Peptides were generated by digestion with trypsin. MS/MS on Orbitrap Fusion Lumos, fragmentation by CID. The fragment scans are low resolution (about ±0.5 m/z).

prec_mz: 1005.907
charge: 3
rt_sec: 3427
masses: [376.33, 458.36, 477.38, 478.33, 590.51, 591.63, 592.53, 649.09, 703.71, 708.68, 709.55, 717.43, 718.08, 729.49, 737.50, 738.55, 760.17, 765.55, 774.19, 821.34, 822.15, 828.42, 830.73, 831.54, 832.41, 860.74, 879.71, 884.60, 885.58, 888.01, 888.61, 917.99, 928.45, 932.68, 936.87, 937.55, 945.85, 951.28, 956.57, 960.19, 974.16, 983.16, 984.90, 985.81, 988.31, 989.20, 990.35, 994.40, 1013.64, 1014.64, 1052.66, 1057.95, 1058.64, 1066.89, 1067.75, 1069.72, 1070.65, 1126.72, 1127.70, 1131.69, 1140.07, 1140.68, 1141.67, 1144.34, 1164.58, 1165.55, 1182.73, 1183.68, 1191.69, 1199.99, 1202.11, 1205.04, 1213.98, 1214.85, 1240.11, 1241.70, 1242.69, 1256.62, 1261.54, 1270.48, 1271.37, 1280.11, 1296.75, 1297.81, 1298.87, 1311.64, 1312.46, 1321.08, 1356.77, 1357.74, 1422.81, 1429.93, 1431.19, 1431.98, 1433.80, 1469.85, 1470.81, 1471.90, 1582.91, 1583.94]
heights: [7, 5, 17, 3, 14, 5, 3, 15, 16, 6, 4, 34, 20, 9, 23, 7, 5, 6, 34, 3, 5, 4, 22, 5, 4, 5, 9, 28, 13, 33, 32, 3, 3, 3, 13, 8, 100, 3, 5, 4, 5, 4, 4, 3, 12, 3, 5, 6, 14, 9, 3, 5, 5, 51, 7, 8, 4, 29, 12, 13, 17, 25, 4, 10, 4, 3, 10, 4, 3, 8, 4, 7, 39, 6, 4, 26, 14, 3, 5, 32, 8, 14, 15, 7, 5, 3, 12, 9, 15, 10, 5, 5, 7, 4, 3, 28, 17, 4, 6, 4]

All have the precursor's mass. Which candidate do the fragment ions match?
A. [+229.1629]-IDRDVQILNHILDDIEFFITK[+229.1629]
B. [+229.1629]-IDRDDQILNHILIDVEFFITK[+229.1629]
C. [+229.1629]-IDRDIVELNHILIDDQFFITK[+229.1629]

A ([+229.1629]-IDRDVQILNHILDDIEFFITK[+229.1629]).

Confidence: 99%
Matched peaks: 376.33 (y1) | 458.36 (b2) | 477.38 (y2) | 478.33 (y2+i) | 590.51 (y3) | 591.63 (y3+i) | 649.09 (b9(2+)) | 717.43 (b10(2+)) | 729.49 (b4) | 737.50 (y4) | 738.55 (y4+i) | 774.19 (b11(2+)) | 828.42 (b5) | 830.73 (b12(2+)) | 860.74 (y12(2+)) | 884.60 (y5) | 885.58 (y5+i) | 888.01 (b13(2+)) | 945.85 (b14(2+)) | 956.57 (b6) | 974.16 (y14(2+)) | 1013.64 (y6) | 1014.64 (y6+i) | 1052.66 (b7-17) | 1066.89 (b16(2+)) | 1069.72 (b7) | 1070.65 (b7+i) | 1126.72 (y7) | 1127.70 (y7+i) | 1140.07 (b17(2+)) | 1144.34 (y17(2+)) | 1182.73 (b8) | 1183.68 (b8+i) | 1213.98 (b18(2+)) | 1241.70 (y8) | 1242.69 (y8+i) | 1270.48 (b19(2+)) | 1280.11 (y19(2+)) | 1296.75 (b9) | 1297.81 (b9+i) | 1321.08 (b20(2+)) | 1356.77 (y9) | 1357.74 (y9+i) | 1433.80 (b10) | 1469.85 (y10) | 1470.81 (y10+i) | 1582.91 (y11) | 1583.94 (y11+i)